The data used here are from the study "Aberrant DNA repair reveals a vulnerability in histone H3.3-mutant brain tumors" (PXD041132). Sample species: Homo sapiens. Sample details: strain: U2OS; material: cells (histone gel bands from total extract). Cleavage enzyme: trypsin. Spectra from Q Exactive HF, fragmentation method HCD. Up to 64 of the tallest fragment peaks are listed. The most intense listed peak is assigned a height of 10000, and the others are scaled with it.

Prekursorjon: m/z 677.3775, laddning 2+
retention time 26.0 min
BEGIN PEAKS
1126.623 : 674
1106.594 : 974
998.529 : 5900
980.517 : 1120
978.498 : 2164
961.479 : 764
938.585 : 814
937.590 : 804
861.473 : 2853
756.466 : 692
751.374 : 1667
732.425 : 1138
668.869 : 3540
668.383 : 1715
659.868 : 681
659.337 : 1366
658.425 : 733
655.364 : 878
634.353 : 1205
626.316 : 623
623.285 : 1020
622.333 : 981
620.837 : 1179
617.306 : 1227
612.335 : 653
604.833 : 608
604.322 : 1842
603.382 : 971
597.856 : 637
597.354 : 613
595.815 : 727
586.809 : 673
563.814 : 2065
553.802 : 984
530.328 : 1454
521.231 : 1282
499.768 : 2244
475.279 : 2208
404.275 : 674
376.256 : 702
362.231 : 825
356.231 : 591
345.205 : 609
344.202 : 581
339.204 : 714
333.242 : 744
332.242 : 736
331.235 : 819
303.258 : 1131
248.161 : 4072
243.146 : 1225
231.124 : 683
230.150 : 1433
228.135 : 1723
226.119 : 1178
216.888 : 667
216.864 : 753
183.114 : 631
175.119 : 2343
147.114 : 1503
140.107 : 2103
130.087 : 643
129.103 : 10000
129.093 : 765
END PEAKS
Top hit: LNKHEENLKTK
Match probability: 0.99
PTMs: none
Molecular formula: C58H100N18O19
Theoretical neutral mass: 1352.7412 Da
Matched intensity: 63%
Backbone bonds with an ion: 9 of 10
Source protein: Large ribosomal subunit protein uL29 (RPL35, P42766)
Residues: 95-105
Precursor neutral mass: 1352.740 Da
Residues the ladder does not order: N7-L8
What each peak is:
* 129.103 = y1-H2O
* 130.087 = y1-NH3
* 147.114 = y1
* 228.135 = b2
* 230.150 = y2-H2O
* 243.146 = int. NK
* 248.161 = y2
* 339.204 = b3-NH3
* 356.231 = b3
* 376.256 = y3
* 475.279 = b4-H2O
* 499.768 = y8^2
* 553.802 = b9^2
* 563.814 = y9^2
* 595.815 = b10-NH3^2
* 603.382 = y5
* 604.322 = b10^2
* 620.837 = y10^2
* 622.333 = b5
* 668.869 = parent-NH3^2
* 732.425 = y6
* 751.374 = b6
* 861.473 = y7
* 961.479 = b8-NH3
* 978.498 = b8
* 980.517 = y8-H2O
* 998.529 = y8
* 1106.594 = b9
* 1126.623 = y9